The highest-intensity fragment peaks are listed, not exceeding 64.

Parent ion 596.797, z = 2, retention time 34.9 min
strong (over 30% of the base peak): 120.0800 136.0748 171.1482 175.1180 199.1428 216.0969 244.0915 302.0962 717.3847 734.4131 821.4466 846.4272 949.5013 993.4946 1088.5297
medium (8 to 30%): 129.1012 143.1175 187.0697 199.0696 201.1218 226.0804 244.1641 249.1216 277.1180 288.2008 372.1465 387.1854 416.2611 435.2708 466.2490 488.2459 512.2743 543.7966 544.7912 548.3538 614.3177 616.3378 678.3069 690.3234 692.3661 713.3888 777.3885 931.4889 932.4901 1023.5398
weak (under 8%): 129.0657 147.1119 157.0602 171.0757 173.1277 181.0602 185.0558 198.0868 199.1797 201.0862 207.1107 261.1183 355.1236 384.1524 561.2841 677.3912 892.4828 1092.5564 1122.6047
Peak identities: 175.1180: y1 +R, 288.2008: y2 +L, 435.2708: y3 +F, 548.3538: y4 +L, 677.3912: y5 +E, 734.4131: y6 +G, 821.4466: y7 +S, 949.5013: y8 +Q, 244.0915: b2 +NE, 372.1465: b3 +Q, 717.3847: y6-NH3, 931.4889: y8-H2O, 932.4901: y8-NH3, 466.2490: y8-H2O^2+, 226.0804: b2-H2O, 355.1236: b3-NH3, 216.0969: a2, 187.0697: GE internal, 387.1854: SGEL internal, 120.0800: immonium F
Candidate sequences:
* NEQSGELFLR (fairly high, 90%)
Mods: none | Calculated monoisotopic mass: 1191.5884 Da | Matched intensity: 43% | Bonds covered: 8 of 9 | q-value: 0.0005 | Residues the ladder does not order: N1-E2

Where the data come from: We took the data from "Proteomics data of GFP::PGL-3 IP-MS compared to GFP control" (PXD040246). Sample species: Caenorhabditis elegans. The peptides come from proteins digested with trypsin. The peptide ions were fragmented by HCD; the mass spectrometer was Orbitrap Exploris 480.